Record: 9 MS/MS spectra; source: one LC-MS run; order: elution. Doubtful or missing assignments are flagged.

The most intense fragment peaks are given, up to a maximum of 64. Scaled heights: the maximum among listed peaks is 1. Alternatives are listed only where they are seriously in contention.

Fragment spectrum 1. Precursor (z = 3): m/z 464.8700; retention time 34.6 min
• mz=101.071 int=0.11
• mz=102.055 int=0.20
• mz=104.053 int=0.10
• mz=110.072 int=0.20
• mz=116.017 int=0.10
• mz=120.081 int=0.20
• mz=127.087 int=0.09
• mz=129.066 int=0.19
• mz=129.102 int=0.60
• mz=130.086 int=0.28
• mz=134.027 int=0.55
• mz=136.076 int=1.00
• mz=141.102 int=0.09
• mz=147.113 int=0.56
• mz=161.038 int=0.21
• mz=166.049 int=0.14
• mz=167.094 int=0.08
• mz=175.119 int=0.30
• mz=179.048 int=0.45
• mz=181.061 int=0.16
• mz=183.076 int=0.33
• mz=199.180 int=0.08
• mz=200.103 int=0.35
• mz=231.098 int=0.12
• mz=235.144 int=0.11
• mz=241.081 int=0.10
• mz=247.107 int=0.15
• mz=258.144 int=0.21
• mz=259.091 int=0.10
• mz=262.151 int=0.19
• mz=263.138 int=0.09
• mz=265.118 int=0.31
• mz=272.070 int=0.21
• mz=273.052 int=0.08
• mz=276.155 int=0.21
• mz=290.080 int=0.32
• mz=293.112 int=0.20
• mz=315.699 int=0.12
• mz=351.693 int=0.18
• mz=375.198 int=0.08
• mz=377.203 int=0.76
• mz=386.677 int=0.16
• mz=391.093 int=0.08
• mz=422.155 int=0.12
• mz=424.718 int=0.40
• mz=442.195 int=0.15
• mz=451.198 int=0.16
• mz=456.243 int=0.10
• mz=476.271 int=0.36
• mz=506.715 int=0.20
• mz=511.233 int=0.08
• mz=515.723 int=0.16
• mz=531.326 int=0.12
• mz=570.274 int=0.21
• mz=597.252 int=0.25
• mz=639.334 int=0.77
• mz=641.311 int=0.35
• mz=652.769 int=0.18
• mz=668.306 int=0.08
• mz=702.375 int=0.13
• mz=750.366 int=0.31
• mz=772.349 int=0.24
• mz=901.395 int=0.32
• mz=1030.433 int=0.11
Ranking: {"AQYEEMANH[+57.0215]SR": 0.75}
Annotation: [(101.071, "imm(Q)"), (102.055, "imm(E)"), (104.053, "imm(M)"), (110.072, "imm(H)"), (136.076, "imm(Y)"), (175.119, "y1"), (183.076, "b2-NH3"), (200.103, "b2"), (262.151, "y2"), (386.677, "y6 2+"), (422.155, "YEE internal"), (442.195, "y7-H2O 2+"), (451.198, "y7 2+"), (506.715, "y8-H2O 2+"), (515.723, "y8 2+"), (570.274, "y4"), (597.252, "y9 2+"), (641.311, "y5"), (652.769, "y10-NH3 2+"), (772.349, "y6"), (901.395, "y7"), (1030.433, "y8")]

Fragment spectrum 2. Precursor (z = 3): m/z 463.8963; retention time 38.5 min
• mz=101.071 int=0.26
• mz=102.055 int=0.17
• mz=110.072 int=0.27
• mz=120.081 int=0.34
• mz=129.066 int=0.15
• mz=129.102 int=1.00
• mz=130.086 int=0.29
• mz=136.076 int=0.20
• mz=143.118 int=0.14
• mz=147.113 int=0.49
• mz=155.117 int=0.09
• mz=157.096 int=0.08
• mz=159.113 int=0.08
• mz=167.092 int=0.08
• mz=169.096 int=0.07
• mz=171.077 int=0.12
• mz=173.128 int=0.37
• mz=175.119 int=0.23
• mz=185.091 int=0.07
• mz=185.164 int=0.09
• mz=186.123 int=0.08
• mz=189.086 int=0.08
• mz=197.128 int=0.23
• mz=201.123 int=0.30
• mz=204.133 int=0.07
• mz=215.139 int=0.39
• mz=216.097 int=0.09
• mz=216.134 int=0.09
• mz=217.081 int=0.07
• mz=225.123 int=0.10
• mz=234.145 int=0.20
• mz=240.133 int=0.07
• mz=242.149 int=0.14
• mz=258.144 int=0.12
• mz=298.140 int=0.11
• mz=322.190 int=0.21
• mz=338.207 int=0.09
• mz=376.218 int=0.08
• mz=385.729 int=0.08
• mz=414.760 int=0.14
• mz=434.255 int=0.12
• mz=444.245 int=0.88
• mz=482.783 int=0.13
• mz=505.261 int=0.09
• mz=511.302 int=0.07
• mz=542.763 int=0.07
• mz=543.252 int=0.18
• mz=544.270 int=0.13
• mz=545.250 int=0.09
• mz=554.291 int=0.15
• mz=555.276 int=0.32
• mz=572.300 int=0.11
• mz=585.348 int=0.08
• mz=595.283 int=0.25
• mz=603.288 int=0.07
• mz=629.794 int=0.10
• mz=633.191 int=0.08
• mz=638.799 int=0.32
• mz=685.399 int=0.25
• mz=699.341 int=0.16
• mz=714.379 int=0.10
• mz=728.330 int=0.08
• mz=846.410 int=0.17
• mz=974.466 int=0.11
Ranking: {"LSSQQFH[+57.0215]EAASK": 0.75}
Annotation: [(101.071, "imm(Q)"), (102.055, "imm(E)"), (110.072, "imm(H)"), (120.081, "imm(F)"), (129.102, "y1-H2O"), (130.086, "y1-NH3"), (147.113, "y1"), (173.128, "a2"), (201.123, "b2"), (216.134, "y2-H2O"), (234.145, "y2"), (376.218, "y4"), (505.261, "y5"), (542.763, "y9-H2O 2+"), (543.252, "b9 2+"), (544.270, "b5"), (595.283, "y10 2+"), (629.794, "y11-H2O 2+"), (638.799, "y11 2+"), (699.341, "y6"), (846.410, "y7"), (974.466, "y8")]

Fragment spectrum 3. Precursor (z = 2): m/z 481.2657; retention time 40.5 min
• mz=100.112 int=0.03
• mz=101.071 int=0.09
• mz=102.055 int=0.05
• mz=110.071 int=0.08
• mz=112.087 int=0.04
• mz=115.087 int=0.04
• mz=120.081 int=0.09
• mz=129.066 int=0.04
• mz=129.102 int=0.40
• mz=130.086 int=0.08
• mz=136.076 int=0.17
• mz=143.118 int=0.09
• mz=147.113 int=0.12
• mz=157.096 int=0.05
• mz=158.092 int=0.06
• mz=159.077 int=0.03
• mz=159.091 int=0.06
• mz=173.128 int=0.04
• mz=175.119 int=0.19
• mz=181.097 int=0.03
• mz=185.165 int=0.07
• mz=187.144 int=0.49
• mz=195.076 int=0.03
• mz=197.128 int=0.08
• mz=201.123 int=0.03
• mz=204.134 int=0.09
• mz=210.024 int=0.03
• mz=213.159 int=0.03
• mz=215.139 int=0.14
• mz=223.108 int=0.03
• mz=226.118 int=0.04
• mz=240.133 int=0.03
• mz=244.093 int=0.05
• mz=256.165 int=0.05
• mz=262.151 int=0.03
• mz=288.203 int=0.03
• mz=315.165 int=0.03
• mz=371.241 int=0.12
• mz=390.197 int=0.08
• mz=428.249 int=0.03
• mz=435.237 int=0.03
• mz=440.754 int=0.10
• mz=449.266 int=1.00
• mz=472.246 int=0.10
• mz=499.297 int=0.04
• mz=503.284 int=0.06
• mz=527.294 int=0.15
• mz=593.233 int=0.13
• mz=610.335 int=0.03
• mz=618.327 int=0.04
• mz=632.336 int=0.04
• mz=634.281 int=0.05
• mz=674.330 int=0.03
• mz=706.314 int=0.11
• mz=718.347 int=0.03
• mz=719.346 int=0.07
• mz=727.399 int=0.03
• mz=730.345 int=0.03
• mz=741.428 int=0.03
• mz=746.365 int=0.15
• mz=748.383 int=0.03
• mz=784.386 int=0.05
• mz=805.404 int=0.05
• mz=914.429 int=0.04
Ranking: {"RAIADM[+15.9949]LR": 0.30}
Annotation: [(112.087, "imm(R-NH3)"), (158.092, "y1-NH3"), (175.119, "y1"), (288.203, "y2"), (371.241, "y3-CH4SO"), (435.237, "y3"), (449.266, "precursor-CH4SO 2+"), (499.297, "a5"), (527.294, "b5"), (610.335, "b6-CH4SO"), (674.330, "b6"), (741.428, "y7-CH4SO")]

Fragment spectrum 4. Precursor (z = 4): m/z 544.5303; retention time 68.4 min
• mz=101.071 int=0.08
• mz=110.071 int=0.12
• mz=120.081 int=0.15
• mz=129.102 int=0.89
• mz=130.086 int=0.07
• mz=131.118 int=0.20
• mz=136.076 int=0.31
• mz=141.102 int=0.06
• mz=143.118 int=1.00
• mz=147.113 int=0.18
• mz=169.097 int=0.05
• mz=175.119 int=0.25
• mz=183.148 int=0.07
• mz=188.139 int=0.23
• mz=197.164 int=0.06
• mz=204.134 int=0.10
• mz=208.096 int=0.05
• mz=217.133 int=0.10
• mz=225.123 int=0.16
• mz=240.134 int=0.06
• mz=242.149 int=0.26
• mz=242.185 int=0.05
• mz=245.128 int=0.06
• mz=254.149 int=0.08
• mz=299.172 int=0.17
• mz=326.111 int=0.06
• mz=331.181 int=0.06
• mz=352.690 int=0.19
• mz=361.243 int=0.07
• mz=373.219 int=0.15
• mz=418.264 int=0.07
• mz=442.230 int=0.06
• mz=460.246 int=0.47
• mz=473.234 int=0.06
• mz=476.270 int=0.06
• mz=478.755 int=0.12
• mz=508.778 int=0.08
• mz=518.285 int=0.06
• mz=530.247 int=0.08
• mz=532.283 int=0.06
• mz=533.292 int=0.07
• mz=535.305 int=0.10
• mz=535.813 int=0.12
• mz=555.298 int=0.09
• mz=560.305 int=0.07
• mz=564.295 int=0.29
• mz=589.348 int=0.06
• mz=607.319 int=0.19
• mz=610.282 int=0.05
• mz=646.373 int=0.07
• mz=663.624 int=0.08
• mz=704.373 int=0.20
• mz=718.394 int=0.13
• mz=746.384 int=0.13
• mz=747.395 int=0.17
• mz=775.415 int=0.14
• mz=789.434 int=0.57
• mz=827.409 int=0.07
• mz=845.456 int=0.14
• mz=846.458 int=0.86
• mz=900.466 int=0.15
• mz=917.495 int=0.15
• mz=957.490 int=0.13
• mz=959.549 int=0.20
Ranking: {"[+57.0215]-TAKPFLGSMNQPAAPFSPTR": 0.20, "TAK[+57.0215]PFLGSMNQPAAPFSPTR": 0.10}
Annotation for the first candidate: [(101.071, "imm(Q)"), (120.081, "imm(F)"), (175.119, "y1"), (240.134, "PAA internal"), (352.690, "y6 2+"), (373.219, "y3"), (607.319, "y5"), (704.373, "y6"), (775.415, "y7")]

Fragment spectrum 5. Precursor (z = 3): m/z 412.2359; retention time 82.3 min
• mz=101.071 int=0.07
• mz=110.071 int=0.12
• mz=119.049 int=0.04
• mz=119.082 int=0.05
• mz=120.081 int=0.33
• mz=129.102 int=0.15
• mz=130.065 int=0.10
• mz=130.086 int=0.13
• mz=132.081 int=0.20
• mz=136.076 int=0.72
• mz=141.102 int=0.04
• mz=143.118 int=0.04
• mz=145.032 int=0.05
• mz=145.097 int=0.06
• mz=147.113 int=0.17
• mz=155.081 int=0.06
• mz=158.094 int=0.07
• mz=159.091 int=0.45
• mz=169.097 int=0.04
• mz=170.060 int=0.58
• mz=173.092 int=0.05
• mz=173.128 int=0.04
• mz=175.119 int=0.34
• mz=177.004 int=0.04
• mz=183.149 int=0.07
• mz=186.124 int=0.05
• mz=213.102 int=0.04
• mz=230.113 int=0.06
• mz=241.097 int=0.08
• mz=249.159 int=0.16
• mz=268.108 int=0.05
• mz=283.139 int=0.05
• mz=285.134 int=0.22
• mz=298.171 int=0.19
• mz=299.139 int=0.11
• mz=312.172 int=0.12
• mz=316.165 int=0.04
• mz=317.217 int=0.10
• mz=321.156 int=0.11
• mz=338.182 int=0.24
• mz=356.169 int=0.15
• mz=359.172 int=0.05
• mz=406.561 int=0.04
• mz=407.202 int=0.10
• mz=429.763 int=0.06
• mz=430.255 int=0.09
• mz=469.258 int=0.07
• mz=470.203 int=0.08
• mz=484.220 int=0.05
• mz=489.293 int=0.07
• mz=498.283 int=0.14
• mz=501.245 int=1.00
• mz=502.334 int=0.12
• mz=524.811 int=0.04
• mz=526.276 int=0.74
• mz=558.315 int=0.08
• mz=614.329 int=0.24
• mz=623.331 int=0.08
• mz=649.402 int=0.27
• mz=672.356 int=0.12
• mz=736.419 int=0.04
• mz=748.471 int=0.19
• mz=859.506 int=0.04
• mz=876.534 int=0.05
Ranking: {"WATQVFK[+57.0215]GLK": 0.75}
Annotation: [(101.071, "imm(Q)"), (120.081, "imm(F)"), (129.102, "y1-H2O"), (130.086, "y1-NH3"), (147.113, "y1"), (159.091, "imm(W)"), (317.217, "y3"), (359.172, "b3"), (406.561, "precursor-NH3 3+"), (430.255, "y7-NH3 2+"), (470.203, "b4-NH3"), (489.293, "y8 2+"), (502.334, "y4"), (524.811, "y9 2+"), (649.402, "y5"), (748.471, "y6"), (859.506, "y7-NH3"), (876.534, "y7")]

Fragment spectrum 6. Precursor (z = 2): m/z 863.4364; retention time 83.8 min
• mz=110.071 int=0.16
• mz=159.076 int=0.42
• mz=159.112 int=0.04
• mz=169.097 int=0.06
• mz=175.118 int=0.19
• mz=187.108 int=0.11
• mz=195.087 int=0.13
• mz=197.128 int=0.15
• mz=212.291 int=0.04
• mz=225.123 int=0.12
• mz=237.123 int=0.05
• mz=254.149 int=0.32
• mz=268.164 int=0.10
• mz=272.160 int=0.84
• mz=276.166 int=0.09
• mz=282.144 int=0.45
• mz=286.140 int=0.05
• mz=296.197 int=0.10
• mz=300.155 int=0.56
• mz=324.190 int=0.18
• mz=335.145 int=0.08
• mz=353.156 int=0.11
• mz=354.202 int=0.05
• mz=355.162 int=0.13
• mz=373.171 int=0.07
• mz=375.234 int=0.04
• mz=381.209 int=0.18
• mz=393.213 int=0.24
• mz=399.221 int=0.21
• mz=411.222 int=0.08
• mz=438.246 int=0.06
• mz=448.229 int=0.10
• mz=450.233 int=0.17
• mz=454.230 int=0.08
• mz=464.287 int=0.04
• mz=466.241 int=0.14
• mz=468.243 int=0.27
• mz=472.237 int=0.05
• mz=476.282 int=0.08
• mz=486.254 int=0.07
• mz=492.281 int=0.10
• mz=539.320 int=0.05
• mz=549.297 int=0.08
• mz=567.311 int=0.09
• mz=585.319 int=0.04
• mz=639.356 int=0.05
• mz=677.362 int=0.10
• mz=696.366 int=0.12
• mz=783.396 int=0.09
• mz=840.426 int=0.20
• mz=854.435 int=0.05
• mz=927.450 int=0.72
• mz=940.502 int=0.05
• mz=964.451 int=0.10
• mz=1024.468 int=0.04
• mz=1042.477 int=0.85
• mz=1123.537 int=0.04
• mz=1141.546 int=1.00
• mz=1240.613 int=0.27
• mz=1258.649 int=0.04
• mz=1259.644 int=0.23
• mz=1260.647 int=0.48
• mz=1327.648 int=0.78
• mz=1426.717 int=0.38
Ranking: {"E[+57.0215]LVSVVDSGSGYTVTR": 0.55, "[+57.0215]-ELVSVVDSGSGYTVTR": 0.15}
Annotation for the first candidate: [(159.076, "a1"), (159.112, "VS-CO internal"), (169.097, "VS-H2O internal"), (175.118, "y1"), (187.108, "VS internal"), (272.160, "a2"), (276.166, "y2"), (282.144, "b2-H2O"), (300.155, "b2"), (375.234, "y3"), (381.209, "b3-H2O"), (399.221, "b3"), (468.243, "b4-H2O"), (476.282, "y4"), (486.254, "b4"), (567.311, "b5-H2O"), (585.319, "b5"), (696.366, "y6"), (783.396, "y7"), (840.426, "y8"), (854.435, "precursor-H2O 2+"), (927.450, "y9"), (1024.468, "y10-H2O"), (1042.477, "y10"), (1123.537, "y11-H2O"), (1141.546, "y11"), (1240.613, "y12"), (1327.648, "y13"), (1426.717, "y14")]

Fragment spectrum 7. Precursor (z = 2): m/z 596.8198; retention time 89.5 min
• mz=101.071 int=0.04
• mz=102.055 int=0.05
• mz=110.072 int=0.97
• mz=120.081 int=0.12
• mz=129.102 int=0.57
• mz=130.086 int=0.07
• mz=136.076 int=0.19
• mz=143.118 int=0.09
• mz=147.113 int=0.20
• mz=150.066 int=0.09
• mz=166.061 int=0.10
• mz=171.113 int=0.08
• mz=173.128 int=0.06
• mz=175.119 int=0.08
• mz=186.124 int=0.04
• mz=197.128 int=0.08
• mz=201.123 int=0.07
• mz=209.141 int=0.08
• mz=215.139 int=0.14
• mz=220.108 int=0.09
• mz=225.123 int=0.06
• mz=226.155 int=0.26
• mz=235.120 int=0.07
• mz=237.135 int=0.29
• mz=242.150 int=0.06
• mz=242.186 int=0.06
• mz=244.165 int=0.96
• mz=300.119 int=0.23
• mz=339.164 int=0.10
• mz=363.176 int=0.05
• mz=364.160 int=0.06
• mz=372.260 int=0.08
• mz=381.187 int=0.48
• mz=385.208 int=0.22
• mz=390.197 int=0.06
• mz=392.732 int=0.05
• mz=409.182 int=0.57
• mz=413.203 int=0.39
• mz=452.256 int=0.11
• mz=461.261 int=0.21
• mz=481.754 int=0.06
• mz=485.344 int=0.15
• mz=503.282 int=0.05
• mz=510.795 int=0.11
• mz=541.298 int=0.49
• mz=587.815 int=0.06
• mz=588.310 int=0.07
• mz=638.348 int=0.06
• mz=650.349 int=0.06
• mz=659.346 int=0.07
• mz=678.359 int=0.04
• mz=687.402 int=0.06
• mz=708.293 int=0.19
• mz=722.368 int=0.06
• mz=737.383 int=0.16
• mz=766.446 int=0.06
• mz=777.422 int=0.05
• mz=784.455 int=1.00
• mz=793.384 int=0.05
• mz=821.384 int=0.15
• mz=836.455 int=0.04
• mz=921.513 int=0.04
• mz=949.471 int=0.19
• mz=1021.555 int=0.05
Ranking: {"GDVHPSDLKPK": 0.99}
Monoisotopic mass: 1191.6248 Da | Mass error: +0.2 ppm | Intensity explained: 77% | Source protein: Cytochrome b5 type B (Cyb5b, Q9CQX2) | Location: 93-103 | Species: Mus musculus | Peptide ends: one end was not made by the enzyme | Order not fixed by the main ion series: G1-D2, S6-D7
Annotation: [(110.072, "imm(H)"), (129.102, "y1-H2O"), (130.086, "y1-NH3"), (147.113, "y1"), (209.141, "VH-CO internal"), (226.155, "y2-H2O"), (235.120, "HP internal"), (237.135, "VH internal"), (242.186, "LK internal"), (244.165, "y2"), (300.119, "PSD internal"), (372.260, "y3"), (381.187, "a4"), (392.732, "y7 2+"), (409.182, "b4"), (413.203, "PSDL internal"), (452.256, "y8-H2O 2+"), (461.261, "y8 2+"), (485.344, "y4"), (510.795, "y9 2+"), (541.298, "PSDLK internal"), (587.815, "precursor-H2O 2+"), (588.310, "precursor-NH3 2+"), (638.348, "PSDLKP internal"), (687.402, "y6"), (708.293, "b7"), (766.446, "y7-H2O"), (784.455, "y7"), (793.384, "a8"), (821.384, "b8"), (921.513, "y8"), (949.471, "b9")]

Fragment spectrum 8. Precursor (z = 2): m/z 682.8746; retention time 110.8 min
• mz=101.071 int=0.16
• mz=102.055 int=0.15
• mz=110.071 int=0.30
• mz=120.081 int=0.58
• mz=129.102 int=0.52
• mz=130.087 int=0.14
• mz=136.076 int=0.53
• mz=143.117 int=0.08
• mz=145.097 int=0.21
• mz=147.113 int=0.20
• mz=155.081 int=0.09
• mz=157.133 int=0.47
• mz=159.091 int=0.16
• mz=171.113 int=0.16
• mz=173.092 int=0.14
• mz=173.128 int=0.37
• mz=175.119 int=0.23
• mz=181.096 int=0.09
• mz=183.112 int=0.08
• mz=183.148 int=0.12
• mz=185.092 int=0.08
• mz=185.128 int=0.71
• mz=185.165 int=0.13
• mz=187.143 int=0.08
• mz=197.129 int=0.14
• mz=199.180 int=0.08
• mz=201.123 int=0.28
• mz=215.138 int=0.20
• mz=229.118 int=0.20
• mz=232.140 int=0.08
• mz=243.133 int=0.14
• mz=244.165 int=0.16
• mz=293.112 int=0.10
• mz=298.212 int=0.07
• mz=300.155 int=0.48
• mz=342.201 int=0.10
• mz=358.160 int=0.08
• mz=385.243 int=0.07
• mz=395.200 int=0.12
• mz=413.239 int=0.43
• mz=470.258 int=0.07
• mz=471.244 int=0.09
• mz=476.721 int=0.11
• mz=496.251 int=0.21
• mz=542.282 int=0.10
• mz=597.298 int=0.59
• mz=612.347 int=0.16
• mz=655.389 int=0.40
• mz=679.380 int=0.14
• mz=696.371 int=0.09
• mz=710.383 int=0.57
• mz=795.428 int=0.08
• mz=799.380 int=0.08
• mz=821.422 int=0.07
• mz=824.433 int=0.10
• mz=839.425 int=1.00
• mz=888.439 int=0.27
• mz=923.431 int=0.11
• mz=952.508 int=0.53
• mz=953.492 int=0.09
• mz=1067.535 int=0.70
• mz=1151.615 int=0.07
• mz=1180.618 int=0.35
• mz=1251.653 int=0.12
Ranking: unidentified

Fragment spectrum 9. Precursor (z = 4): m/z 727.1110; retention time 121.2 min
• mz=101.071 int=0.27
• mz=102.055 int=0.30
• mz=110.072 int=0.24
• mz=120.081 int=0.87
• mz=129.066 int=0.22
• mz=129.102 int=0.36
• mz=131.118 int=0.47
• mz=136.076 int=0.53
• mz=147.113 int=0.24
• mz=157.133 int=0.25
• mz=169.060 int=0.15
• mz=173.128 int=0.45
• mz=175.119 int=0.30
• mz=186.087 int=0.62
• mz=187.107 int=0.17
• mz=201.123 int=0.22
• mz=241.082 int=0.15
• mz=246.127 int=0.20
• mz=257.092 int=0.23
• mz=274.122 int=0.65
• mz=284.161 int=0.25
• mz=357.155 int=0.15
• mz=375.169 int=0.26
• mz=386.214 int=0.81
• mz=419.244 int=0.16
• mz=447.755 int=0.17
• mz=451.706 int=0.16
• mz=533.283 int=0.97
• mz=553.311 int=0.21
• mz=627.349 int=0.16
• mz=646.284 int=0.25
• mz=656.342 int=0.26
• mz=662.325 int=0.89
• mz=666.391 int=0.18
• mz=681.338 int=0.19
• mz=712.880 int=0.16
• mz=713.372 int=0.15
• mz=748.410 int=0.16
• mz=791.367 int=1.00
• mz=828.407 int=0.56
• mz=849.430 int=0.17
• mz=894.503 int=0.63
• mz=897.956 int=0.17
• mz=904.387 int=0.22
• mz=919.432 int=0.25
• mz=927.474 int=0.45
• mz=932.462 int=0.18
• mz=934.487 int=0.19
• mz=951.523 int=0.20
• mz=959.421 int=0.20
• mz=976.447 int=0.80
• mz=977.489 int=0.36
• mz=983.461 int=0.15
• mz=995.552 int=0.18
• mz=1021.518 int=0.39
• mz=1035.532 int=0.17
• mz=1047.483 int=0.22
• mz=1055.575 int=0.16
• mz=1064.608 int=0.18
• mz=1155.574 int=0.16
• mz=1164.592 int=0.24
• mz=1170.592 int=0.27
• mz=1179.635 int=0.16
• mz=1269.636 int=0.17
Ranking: {"QVTAYNAVNNSTVSRTSASKYENMIR isolated at M+1": 0.40, "GGYPGPMGPPSIPPSFRPEDELEHLTK": 0.15, "QVTAYN[+0.9840]AVNNSTVSRTSASKYENMIR": 0.05, "QVTAYNAVN[+0.9840]NSTVSRTSASKYENMIR": 0.05}
Annotation for the first candidate: [(101.071, "a1"), (102.055, "imm(E)"), (136.076, "imm(Y)"), (175.119, "y1"), (419.244, "y3"), (533.283, "y4"), (662.325, "y5")]

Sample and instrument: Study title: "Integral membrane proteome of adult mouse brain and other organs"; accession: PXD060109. The sample was sourced from Mus musculus. The sample: genotype: wild type; material: bladder; extract: integral membrane fraction (carbonate-extracted); time: adult. The digestion used trypsin.